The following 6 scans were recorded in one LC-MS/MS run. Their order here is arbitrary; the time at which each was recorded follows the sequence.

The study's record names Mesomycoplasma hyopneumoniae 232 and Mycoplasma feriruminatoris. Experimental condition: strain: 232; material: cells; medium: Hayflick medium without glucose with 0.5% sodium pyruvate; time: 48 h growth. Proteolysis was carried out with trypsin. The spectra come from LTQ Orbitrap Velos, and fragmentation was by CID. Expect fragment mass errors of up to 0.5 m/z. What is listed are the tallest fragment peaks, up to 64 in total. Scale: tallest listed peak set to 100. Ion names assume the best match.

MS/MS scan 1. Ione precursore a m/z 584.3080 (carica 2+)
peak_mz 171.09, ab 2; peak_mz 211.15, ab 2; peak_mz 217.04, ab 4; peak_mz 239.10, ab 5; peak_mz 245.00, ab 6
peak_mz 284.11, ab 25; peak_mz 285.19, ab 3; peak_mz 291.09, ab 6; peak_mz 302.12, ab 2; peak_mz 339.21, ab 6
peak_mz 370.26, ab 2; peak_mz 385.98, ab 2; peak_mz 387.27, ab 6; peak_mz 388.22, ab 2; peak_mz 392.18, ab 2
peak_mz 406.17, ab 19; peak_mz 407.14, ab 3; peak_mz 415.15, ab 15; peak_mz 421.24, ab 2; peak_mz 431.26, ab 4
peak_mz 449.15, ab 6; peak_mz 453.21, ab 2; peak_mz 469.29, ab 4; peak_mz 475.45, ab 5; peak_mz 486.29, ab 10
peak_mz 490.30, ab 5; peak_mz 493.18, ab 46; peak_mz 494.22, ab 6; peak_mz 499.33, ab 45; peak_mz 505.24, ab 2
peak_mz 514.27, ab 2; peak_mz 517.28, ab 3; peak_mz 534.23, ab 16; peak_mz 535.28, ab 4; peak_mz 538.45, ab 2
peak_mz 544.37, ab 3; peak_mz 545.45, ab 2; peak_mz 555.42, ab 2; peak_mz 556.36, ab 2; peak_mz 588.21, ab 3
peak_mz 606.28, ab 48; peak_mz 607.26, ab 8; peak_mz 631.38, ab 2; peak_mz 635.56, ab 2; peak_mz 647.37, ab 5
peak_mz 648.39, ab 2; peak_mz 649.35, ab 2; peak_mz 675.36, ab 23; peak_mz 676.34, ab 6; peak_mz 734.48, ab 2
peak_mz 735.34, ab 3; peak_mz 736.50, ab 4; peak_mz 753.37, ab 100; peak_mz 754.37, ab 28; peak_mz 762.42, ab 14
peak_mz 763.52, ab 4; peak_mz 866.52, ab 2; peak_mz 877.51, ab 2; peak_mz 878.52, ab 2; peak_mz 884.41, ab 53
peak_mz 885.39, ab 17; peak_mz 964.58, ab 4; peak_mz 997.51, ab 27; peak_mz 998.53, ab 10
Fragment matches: y3 +SGK at 291.09, y4 +D at 406.17, y5 +S at 493.18, y6 +I at 606.28, y7 +F at 753.37, y8 +M at 884.41, y9 +L at 997.51, y9++ at 499.33, b2 +GI at 171.09, b3 +L at 284.11, b4 +M at 415.15, b6 +FI at 675.36, b7 +S at 762.42, b8 +D at 877.51, b9 +S at 964.58, y6-H2O at 588.21, y7-H2O at 735.34, b5-H2O at 544.37, a4 at 387.27, a5 at 534.23, a6 at 647.37, y4 M+1 at 407.14, y5 M+1 at 494.22, y6 M+1 at 607.26, b6 M+1 at 676.34, y7 M+1 at 754.37, b7 M+1 at 763.52, y8 M+1 at 885.39, y9 M+1 at 998.53
Possible sequences: {"GILMFISDSGK": "confident"}
RT: 86.8 min

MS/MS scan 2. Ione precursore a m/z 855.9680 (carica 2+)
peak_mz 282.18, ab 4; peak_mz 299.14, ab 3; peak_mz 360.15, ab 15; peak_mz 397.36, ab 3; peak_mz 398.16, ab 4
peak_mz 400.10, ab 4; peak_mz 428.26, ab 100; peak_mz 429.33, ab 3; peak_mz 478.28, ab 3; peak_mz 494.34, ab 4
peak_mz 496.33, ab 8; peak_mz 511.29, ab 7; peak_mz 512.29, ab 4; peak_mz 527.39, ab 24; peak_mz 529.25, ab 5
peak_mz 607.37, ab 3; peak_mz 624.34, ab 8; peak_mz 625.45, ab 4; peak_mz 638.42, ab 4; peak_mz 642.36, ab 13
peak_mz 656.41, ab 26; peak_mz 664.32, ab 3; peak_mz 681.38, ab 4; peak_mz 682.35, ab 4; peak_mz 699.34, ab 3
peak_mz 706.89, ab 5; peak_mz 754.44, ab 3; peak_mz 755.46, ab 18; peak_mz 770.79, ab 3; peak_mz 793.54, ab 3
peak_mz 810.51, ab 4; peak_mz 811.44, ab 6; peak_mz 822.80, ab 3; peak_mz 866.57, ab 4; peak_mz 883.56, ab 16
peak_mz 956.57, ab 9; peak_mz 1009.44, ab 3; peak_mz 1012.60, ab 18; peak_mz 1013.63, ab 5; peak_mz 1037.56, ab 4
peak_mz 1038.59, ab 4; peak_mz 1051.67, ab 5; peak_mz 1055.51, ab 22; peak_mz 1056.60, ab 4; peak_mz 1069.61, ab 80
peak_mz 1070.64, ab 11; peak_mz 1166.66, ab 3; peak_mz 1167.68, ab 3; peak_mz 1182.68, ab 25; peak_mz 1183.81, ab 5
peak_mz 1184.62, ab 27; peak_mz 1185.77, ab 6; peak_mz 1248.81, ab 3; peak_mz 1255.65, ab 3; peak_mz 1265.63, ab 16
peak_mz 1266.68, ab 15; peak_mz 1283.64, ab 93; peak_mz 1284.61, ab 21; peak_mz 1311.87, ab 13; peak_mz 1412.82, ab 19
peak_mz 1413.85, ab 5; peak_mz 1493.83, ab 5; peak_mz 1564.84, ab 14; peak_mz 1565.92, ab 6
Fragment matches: y4 at 428.26, y5 +V at 527.39, y6 +E at 656.41, y7 +V at 755.46, y8 +Q at 883.56, y9 +E at 1012.60, y10 +G at 1069.61, y11 +I at 1182.68, y12 +E at 1311.87, y13 +T at 1412.82, y13++ at 706.89, b3 +NAL at 299.14, b4 +T at 400.10, b5 +E at 529.25, b6 +I at 642.36, b7 +G at 699.34, b9 +EQ at 956.57, b10 +V at 1055.51, b11 +E at 1184.62, b12 +V at 1283.64, b14 +PL at 1493.83, b15 +A at 1564.84, y6-H2O at 638.42, y8-NH3 at 866.57, y10-H2O at 1051.67, b3-NH3 at 282.18, b5-H2O at 511.29, b6-H2O at 624.34, b7-H2O at 681.38, b8-H2O at 810.51, b8-NH3 at 811.44, b10-H2O at 1037.56, b11-H2O at 1166.66, b11-NH3 at 1167.68, b12-H2O at 1265.63, a12 at 1255.65, y4 M+1 at 429.33, y9 M+1 at 1013.63, b10 M+1 at 1056.60, y10 M+1 at 1070.64, y11 M+1 at 1183.81, b11 M+1 at 1185.77, b12 M+1 at 1284.61, y13 M+1 at 1413.85, b15 M+1 at 1565.92
Possible sequences: {"NALTEIGEQVEVPLAK": "confident"}
RT: 86.0 min

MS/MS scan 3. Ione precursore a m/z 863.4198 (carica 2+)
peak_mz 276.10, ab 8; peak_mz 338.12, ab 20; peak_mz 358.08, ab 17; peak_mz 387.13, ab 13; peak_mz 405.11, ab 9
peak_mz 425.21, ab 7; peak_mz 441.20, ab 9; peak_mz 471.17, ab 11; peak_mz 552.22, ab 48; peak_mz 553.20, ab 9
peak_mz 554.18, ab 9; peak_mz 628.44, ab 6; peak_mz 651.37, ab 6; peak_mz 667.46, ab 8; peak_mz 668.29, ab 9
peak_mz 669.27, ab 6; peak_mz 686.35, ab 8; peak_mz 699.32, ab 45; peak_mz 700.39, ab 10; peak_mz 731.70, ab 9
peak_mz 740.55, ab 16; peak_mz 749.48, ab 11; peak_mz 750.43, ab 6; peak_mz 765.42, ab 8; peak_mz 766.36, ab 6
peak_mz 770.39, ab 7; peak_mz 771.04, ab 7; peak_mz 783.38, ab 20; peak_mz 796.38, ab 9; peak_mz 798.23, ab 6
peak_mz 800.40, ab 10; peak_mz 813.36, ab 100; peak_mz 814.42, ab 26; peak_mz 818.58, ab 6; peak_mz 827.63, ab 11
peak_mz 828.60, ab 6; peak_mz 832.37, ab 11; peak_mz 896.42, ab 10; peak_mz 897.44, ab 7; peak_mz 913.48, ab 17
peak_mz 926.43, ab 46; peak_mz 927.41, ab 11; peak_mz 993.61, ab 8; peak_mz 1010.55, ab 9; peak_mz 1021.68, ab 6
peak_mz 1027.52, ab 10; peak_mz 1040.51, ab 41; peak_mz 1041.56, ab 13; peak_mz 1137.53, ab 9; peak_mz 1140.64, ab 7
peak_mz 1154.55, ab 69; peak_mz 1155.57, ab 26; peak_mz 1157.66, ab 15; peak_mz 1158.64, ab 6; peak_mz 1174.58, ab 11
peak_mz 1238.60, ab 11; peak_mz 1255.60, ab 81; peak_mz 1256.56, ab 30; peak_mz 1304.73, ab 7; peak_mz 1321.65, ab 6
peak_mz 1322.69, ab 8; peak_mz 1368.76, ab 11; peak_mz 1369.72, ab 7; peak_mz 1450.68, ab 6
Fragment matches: y2 +EK at 276.10, y3 +E at 405.11, y4 +F at 552.22, y5 +F at 699.32, y6 +N at 813.36, y7 +L at 926.43, y8 +N at 1040.51, y9 +N at 1154.55, y10 +T at 1255.60, y10++ at 628.44, y11 +L at 1368.76, y12++ +E at 749.48, b3 +IDE at 358.08, b4 +L at 471.17, b6 +TN at 686.35, b7 +N at 800.40, b8 +L at 913.48, b9 +N at 1027.52, b10 +F at 1174.58, b11 +F at 1321.65, b12 +E at 1450.68, y3-H2O at 387.13, y6-NH3 at 796.38, y9-NH3 at 1137.53, y10-NH3 at 1238.60, y12-H2O++ at 740.55, b6-H2O at 668.29, b7-NH3 at 783.38, b8-NH3 at 896.42, b9-NH3 at 1010.55, b11-NH3 at 1304.73, y4 M+1 at 553.20, y5 M+1 at 700.39, y6 M+1 at 814.42, b8-NH3 M+1 at 897.44, y7 M+1 at 927.41, y8 M+1 at 1041.56, y9 M+1 at 1155.57, y10 M+1 at 1256.56, y11 M+1 at 1369.72
Possible sequences: {"IDELTNNLNFFEEK": "confident"}
RT: 89.0 min

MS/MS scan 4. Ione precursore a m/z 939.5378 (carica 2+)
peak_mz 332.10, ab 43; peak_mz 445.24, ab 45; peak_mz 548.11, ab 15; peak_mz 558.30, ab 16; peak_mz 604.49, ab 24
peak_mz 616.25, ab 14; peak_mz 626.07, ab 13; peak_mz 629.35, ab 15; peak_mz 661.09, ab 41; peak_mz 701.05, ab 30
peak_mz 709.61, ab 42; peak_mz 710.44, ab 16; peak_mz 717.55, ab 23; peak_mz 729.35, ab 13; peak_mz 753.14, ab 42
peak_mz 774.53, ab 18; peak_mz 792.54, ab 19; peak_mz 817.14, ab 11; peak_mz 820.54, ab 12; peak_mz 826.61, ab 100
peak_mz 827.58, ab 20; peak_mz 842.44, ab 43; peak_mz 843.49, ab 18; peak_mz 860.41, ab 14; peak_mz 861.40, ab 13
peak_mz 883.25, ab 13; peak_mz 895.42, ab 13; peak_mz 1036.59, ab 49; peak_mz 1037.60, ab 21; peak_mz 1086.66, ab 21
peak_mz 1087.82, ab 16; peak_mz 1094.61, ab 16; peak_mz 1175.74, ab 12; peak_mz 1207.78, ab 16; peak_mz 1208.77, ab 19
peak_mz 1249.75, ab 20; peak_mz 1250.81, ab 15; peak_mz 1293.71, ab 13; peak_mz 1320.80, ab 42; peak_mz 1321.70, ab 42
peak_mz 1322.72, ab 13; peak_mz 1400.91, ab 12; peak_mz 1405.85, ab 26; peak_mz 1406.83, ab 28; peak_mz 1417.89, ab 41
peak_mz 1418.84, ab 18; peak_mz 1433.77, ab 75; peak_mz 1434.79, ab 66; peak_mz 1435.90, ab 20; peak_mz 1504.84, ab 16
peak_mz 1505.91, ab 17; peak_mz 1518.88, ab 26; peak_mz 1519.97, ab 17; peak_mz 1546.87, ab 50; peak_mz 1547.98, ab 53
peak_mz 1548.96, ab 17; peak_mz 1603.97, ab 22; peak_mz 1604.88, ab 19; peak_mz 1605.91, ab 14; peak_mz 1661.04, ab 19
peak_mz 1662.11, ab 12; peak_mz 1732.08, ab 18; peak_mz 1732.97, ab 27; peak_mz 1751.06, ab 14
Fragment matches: y4 at 332.10, y5 +I at 445.24, y7 +AI at 629.35, y8 +Y at 792.54, y10 +PF at 1036.59, y12 +QR at 1320.80, y13 +P at 1417.89, y13++ at 709.61, y14 +S at 1504.84, y14++ at 753.14, y15++ +F at 826.61, y16++ +I at 883.25, b7 at 842.44, b9 +PF at 1086.66, b10 +Y at 1249.75, b12 +AI at 1433.77, b12++ at 717.55, b13 +I at 1546.87, b14 +G at 1603.97, b15 +G at 1661.04, b16 +A at 1732.08, y11-NH3 at 1175.74, a13 at 1518.88, b5 or y6 at 558.30, y12++ or b11++ at 661.09, b7 M+1 at 843.49, y10 M+1 at 1037.60, b9 M+1 at 1087.82, b10 M+1 at 1250.81, y12 M+1 at 1321.70, y13 M+1 at 1418.84, b12 M+1 at 1434.79, y14 M+1 at 1505.91, b13 M+1 at 1547.98, b14 M+1 at 1604.88, b15 M+1 at 1662.11
Possible sequences: {"LIFSPQRPFYAIIGGAK": "confident"}
RT: 91.6 min

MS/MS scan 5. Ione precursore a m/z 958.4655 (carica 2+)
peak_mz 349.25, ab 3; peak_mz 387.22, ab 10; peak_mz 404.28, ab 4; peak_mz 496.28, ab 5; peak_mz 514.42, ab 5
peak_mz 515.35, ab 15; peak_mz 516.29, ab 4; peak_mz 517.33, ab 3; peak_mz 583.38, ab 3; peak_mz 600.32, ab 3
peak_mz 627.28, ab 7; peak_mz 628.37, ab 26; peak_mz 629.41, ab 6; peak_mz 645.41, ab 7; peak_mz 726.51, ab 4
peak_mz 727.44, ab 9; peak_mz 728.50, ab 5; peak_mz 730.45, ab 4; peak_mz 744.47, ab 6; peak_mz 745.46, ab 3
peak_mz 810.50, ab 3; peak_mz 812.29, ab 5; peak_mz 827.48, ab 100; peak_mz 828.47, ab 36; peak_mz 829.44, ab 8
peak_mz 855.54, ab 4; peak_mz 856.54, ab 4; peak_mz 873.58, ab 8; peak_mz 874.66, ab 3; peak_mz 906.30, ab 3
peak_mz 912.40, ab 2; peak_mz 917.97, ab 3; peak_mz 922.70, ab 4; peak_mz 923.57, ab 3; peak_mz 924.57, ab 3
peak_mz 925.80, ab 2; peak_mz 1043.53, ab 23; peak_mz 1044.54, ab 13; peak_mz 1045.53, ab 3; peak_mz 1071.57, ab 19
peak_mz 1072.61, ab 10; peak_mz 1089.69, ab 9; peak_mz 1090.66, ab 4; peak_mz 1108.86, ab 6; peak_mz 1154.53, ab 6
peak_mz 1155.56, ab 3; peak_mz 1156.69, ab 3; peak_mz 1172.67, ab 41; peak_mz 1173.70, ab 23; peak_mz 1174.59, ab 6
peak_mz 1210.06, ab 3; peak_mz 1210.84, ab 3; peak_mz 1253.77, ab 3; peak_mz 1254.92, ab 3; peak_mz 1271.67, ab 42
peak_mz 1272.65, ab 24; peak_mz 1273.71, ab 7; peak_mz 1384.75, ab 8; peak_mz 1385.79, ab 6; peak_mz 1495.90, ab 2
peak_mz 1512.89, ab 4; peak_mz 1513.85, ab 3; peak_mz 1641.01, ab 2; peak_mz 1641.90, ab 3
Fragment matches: y3 +SSR at 349.25, y4 +F at 496.28, y6 +SF at 730.45, y7 +P at 827.48, y9 +TD at 1043.53, y10 +E at 1172.67, y11 +V at 1271.67, y12 +I at 1384.75, y13 +Q at 1512.89, y14 +Q at 1641.01, b3 +QFQ at 404.28, b5 +QI at 645.41, b6 +V at 744.47, b7 +E at 873.58, b9 +TD at 1089.69, b11 +PS at 1273.71, y7-NH3 at 810.50, y8-H2O at 924.57, y10-H2O at 1154.53, y11-H2O at 1253.77, b3-NH3 at 387.22, b4-H2O at 514.42, b4-NH3 at 515.35, b5-NH3 at 628.37, b6-H2O at 726.51, b6-NH3 at 727.44, b7-H2O at 855.54, b7-NH3 at 856.54, b9-H2O at 1071.57, b4-NH3 M+1 at 516.29, b5-NH3 M+1 at 629.41, b6-NH3 M+1 at 728.50, b6 M+1 at 745.46, y7 M+1 at 828.47, b7 M+1 at 874.66, y9 M+1 at 1044.54, b9 M+1 at 1090.66, y10 M+1 at 1173.70, y11-H2O M+1 at 1254.92, y11 M+1 at 1272.65, y12 M+1 at 1385.79, y13 M+1 at 1513.85, y14 M+1 at 1641.90
Possible sequences: {"QFQQIVETDPSFFSSR": "confident"}
RT: 83.2 min

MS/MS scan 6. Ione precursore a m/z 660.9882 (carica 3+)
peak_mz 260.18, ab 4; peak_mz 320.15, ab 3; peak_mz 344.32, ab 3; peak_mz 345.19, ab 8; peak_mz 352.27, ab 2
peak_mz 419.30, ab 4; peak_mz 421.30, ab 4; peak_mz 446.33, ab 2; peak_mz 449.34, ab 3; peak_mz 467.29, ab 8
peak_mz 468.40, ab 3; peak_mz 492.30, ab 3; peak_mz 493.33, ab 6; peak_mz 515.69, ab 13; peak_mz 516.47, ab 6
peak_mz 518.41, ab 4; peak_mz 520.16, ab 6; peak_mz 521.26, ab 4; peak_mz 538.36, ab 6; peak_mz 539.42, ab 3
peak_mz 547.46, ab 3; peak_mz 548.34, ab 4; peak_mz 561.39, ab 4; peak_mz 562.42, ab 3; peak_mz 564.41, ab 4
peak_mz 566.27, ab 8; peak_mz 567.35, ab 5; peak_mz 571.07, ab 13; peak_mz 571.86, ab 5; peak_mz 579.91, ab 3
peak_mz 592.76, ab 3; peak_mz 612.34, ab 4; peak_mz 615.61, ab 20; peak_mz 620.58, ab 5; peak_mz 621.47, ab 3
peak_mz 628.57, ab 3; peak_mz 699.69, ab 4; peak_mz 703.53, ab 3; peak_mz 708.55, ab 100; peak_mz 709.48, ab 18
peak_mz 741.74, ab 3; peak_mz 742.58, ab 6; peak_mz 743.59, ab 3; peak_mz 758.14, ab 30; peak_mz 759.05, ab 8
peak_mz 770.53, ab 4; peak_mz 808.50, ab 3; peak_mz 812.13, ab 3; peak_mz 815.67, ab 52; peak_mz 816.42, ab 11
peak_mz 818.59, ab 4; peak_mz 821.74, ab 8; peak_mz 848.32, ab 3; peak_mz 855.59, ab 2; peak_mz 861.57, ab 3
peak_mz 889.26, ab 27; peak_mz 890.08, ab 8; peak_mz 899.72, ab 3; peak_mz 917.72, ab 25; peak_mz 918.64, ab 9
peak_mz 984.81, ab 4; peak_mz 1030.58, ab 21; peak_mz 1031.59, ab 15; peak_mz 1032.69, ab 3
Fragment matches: y2 +LK at 260.18, y4 +GE at 446.33, y6 +EK at 703.53, y7 +D at 818.59, y9 +PD at 1030.58, y10++ +Q at 579.91, y11++ +A at 615.61, y13++ +VS at 708.55, y14++ +V at 758.14, y15++ +D at 815.67, y16++ +F at 889.26, y17++ +G at 917.72, b5 at 566.27, b16++ at 861.57, y10-H2O++ at 571.07, b5-H2O at 548.34, y9++ or b10-H2O++ at 515.69, y9 M+1 at 1031.59
Possible sequences: {"FGFDVVSAQPDDEKGELK": "confident"}
RT: 70.0 min